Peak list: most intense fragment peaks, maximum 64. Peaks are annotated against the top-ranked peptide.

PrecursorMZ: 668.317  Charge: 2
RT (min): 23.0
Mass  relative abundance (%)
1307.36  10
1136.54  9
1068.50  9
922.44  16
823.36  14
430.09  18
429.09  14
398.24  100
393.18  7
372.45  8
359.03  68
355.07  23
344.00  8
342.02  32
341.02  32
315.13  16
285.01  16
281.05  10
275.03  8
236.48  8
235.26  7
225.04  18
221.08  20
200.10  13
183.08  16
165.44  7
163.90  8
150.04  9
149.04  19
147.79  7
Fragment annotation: {"b(2)-NH3": 183.08, "b(3)": 315.13, "y(8)": 922.44, "y(7)": 823.36, "b(2)": 200.10, "y(10)": 1136.54}
First choice: AQDVVTEDTTEK
P(correct): 0.90
Mods: none | Theoretical neutral mass: 1334.6202 Da | Share of listed intensity explained: 15% | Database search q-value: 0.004 | Observed mass: 1334.619 Da | Cleavage: one end was not made by the enzyme | Residues whose order the peaks leave open: A1-Q2, T6-K12

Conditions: Conditions of this sample: organism: Escherichia phage; strain: phi346; material: CsCl-purified phage particles; shiga toxin gene: stx2a present. Proteolytic enzyme: trypsin. Spectra were recorded on Orbitrap Fusion Lumos using HCD fragmentation.